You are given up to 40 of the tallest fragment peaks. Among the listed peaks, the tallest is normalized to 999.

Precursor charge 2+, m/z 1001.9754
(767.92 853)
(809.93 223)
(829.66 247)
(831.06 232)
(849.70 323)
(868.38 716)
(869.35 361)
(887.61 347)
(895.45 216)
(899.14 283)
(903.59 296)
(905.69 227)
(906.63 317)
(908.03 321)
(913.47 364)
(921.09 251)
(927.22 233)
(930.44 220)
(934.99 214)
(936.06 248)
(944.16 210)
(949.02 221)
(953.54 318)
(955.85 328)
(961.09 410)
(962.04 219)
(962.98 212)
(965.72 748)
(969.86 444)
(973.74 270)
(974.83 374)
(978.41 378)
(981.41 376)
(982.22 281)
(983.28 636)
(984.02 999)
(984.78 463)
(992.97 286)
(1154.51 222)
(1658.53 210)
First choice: (pyro)-QLEDHKDEESIHVDLGR
Estimated confidence: 0.90
Modifications: cyclisation to pyroglutamate on the N-terminus; Chemical formula: C84H131N25O32; Explained intensity: 14%; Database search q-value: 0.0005; Precursor neutral mass: 2001.936 Da
Fragment assignments:
767.92: y13 2+
978.41: b8
992.97: p-H2O 2+
1154.51: y10
1658.53: b14

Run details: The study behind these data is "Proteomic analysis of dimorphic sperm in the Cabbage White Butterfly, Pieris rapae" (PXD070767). The sample was sourced from Pieris rapae rapae. The study characterizes the sperm proteome of the Cabbage White butterfly, comparing fertilizing eupyrene sperm with anucleate apyrene sperm. Sperm morphs were separated by panning from wild-caught adult males, pooled three males per biological replicate (six per morph), and analyzed label-free with technical replicates. Proteins were cut into peptides with trypsin. The instrument in this experiment was Orbitrap Fusion Lumos; ions were fragmented by CID. Fragment tolerance: 0.5 m/z.